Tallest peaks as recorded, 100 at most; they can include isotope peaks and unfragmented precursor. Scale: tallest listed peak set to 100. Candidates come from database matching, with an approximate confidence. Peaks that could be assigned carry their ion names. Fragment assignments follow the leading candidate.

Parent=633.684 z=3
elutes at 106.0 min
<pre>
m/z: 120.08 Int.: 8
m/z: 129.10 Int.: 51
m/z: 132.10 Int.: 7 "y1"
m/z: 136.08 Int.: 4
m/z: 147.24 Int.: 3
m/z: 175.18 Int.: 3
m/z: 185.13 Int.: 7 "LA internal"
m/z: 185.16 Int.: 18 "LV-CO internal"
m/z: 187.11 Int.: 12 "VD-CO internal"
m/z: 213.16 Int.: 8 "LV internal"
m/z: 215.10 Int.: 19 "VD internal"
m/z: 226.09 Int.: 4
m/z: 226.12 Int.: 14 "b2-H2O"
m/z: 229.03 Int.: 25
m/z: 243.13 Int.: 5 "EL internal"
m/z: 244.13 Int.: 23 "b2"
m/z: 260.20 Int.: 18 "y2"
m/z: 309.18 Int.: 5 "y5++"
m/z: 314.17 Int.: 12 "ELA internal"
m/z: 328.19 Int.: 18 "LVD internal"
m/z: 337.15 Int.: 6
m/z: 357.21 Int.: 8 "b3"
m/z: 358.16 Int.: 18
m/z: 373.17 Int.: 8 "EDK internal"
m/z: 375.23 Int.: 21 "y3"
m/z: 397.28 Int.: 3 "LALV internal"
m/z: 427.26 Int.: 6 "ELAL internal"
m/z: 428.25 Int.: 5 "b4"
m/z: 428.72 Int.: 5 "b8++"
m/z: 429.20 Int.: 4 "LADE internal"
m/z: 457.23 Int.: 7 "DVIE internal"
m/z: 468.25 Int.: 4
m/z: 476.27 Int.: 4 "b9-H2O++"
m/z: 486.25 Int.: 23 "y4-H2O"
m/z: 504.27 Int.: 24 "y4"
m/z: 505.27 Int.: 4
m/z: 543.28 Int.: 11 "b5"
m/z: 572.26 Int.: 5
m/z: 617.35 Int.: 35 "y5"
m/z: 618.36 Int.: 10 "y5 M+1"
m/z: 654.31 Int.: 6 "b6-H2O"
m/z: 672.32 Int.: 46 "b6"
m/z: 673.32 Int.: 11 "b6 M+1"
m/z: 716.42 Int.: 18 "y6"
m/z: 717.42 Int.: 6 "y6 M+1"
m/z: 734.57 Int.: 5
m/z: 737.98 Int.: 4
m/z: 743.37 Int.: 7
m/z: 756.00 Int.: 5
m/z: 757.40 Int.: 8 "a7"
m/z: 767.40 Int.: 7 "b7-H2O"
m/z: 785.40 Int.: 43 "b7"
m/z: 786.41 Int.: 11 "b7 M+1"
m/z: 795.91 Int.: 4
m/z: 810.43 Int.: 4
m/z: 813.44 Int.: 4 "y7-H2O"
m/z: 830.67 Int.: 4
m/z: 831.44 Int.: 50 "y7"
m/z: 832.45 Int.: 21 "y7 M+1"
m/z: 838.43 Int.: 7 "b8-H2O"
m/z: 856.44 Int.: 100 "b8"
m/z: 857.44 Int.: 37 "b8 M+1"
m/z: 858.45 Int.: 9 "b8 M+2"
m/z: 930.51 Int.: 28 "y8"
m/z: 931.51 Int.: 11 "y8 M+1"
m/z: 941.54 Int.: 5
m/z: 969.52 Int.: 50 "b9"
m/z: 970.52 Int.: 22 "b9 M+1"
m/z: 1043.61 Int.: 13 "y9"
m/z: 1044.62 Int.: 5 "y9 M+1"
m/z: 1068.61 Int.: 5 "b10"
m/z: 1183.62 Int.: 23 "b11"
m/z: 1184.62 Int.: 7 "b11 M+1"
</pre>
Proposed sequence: KDLADELALVDVIEDKL
Match probability: 99%
Chemical formula: C84H143N19O30
Intensity explained: 84%
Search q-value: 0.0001

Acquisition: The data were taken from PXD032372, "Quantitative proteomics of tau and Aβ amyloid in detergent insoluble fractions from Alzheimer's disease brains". The sample was taken from Homo sapiens. The sample: material: frontal cortex; clinical group: Alzheimer's disease. The protease here was Lys-N. The measurements used Orbitrap Eclipse as the mass spectrometer and HCD for fragmentation.